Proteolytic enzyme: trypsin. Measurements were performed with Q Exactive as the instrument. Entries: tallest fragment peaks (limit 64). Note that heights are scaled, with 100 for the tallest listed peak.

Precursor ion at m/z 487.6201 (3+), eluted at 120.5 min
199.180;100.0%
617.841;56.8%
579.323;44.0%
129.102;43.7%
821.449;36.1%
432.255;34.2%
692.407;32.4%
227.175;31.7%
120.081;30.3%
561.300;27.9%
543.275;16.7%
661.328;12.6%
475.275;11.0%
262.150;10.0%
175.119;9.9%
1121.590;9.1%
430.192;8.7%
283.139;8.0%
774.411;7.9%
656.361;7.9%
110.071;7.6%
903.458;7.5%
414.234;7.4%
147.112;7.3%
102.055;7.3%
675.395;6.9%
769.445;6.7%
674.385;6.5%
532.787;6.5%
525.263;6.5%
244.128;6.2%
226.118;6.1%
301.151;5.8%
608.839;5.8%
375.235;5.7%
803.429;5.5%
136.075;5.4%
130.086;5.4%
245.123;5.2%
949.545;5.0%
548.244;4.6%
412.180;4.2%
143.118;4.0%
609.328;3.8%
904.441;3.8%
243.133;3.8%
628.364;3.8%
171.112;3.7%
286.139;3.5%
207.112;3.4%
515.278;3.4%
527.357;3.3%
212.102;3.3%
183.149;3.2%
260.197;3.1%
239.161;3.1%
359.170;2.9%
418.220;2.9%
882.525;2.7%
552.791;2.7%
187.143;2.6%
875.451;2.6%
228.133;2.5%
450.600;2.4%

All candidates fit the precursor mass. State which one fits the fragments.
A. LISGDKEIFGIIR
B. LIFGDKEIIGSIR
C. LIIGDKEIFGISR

Answer: C

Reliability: firm, 99%
Assigned peaks:
102.06	E immonium
120.08	F immonium
143.12	int(IG-CO)
171.11	int(IG)
175.12	y1+
199.18	a2+
227.18	b2+
243.13	int(EI)
244.13	int(DK)
245.12	y2-NH3+
262.15	y2+
286.14	int(IGD)
301.15	int(GDK)
375.24	y3+
414.23	int(IGDK)
430.19	int(GDKE)
432.26	y4+
475.28	y8++
532.79	y9++
552.79	y10-NH3++
561.30	y10++
579.32	y5+
608.84	y11-H2O++
609.33	y11-NH3++
617.84	y11++
674.39	y12++
692.41	y6+
769.45	b7+
821.45	y7+
882.53	b8+
949.55	y8+
1121.59	y10+